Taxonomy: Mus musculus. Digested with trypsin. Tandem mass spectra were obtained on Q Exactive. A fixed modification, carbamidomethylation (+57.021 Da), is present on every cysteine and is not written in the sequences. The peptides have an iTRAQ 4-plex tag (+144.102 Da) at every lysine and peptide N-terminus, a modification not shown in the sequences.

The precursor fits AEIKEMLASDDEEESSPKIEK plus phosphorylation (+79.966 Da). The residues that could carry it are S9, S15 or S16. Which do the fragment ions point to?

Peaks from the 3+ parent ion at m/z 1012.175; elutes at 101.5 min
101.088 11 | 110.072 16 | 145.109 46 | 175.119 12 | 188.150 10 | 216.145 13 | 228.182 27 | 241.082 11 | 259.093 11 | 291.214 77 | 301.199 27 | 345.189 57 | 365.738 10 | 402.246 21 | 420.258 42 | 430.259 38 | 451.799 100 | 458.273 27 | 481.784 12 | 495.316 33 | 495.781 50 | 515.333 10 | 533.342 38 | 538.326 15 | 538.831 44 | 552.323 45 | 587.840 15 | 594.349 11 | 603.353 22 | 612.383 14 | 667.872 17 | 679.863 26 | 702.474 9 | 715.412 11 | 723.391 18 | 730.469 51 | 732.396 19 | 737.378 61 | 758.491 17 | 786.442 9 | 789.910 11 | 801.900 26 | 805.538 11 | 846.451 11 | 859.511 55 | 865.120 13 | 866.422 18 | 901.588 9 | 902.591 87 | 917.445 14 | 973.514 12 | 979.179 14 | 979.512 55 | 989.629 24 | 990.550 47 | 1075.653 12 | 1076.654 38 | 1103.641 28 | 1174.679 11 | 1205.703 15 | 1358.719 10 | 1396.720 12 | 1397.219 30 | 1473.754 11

The ion evidence from y7^2 at 538.831, y8^2 at 603.353 and y7 at 1076.654 matches a modified S9 and not a modification on S15. What is seen for y6^2 at 495.316, y7^2 at 538.831 and y7 at 1076.654 fits S9 and does not fit S16. The peptide is AEIKEMLAS[Phospho]DDEEESSPKIEK, with the modification on S9.

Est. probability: 0.99
Fragment matches:
291.214	y1
420.258	y2
533.342	y3
805.538	y4
902.591	y5
451.799	y5^2
989.629	y6
495.316	y6^2
1076.654	y7
538.831	y7^2
1205.703	y8
603.353	y8^2
667.872	y9^2
732.396	y10^2
789.910	y11^2
216.145	b1
345.189	b2
458.273	b3
730.469	b4
365.738	b4^2
859.511	b5
430.259	b5^2
990.550	b6
495.781	b6^2
1103.641	b7
552.323	b7^2
1174.679	b8
587.840	b8^2
402.246	y2-H2O
515.333	y3-H2O
594.349	y8-H2O^2
723.391	y10-H2O^2
917.445	y14-H3PO4^2
1358.719	b10-H3PO4
679.863	b10-H3PO4^2
1473.754	b11-H3PO4
737.378	b11-H3PO4^2
801.900	b12-H3PO4^2
866.422	b13-H3PO4^2
188.150	a1
702.474	a4
979.512	precursor-H3PO4^3
241.082	int. EE-H2O
259.093	int. EE
612.383	int. PKIE
145.109	intact tag